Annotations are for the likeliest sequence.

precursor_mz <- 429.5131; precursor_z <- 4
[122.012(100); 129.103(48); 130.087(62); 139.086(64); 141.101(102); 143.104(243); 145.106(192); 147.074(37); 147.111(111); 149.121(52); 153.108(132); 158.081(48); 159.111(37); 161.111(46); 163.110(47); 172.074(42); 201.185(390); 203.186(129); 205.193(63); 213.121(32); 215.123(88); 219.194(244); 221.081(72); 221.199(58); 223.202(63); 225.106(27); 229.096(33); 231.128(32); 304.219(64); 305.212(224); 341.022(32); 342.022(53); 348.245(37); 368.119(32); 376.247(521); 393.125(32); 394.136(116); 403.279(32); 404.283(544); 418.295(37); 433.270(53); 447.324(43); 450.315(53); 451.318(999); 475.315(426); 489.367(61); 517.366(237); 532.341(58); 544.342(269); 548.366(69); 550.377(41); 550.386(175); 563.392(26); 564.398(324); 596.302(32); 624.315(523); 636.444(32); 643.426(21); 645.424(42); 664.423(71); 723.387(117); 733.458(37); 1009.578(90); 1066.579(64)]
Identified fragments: {"y1+": 451.318, "y2+": 550.386, "b1+": 404.283, "b2+": 517.366, "b3+": 664.423, "b7+": 1009.578, "b8+": 1066.579, "b4-H2O+": 733.458, "a2+": 489.367, "a3+": 636.444, "tag ion": 305.212}
Best candidate: (itraq8)-VLFSSNGGVVK(itraq8)
Conf.: very high
Other possibilities: none close
Elemental formula: C64[13C]14H131N19[15N]2O21 | Monoisotopic mass: 1714.0239 Da | Error: -0.3 ppm | Share of listed intensity explained: 31% | Bond coverage: 7 of 10 | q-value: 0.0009 | From protein: Polypyrimidine tract-binding protein 1 (PTBP1, P26599) | Organism: Homo sapiens | Observed mass: 1714.023 Da | Order taken from the database: S4-G7

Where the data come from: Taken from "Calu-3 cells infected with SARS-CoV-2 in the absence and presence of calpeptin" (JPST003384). Sample origin: Homo sapiens. Sample details: strain: Calu-3; material: cells. Digestion enzyme: trypsin. The spectra were recorded on TripleTOF 5600.